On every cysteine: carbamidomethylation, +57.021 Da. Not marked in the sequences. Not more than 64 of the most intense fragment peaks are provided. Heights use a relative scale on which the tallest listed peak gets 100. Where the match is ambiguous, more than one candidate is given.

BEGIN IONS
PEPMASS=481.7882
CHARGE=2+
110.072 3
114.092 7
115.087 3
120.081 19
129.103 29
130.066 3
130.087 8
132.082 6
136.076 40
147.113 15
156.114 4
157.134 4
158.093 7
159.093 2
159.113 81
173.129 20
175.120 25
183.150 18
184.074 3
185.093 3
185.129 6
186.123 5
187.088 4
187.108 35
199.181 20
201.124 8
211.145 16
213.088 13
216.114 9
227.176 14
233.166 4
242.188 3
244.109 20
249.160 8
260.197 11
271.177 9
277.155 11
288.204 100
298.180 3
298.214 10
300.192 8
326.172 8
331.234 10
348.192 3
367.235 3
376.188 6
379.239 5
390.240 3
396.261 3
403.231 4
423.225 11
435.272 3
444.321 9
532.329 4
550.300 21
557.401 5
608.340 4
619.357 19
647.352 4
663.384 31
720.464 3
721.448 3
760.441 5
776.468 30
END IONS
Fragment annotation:
175.120  y1 +R
288.204  y2 +L
403.231  y3 +D
550.300  y4 +F
663.384  y5 +L
776.468  y6 +I
187.108  b2 +SV
300.192  b3 +I
158.093  y1-NH3
271.177  y2-NH3
159.113  a2
199.181  internal IL-CO
227.176  internal IL
376.188  internal LFD
120.081  Imm-F
Interpretation: SVILFDLR 99%
Elemental formula: C45H75N11O12 | Theoretical neutral mass: 961.5597 Da | Share of listed intensity explained: 50% | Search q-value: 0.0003 | Protein match: DDB1- and CUL4-associated factor 13 (NCU01595, F5HCE4) | Protein positions: 220-227 | Species: Neurospora crassa | Measured neutral mass: 961.562 Da

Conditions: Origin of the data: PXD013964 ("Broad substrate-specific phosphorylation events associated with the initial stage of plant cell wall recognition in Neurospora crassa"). In terms of species, the sample is from Neurospora crassa. Experimental condition: strain: FGSC 2489; genotype: wild type; medium: Vogel's salts, pre-grown on 2% sucrose; treatment: D-xylose; dose: 2 mM; time: 2 minute. Proteins were digested with trypsin. MS used: Q Exactive.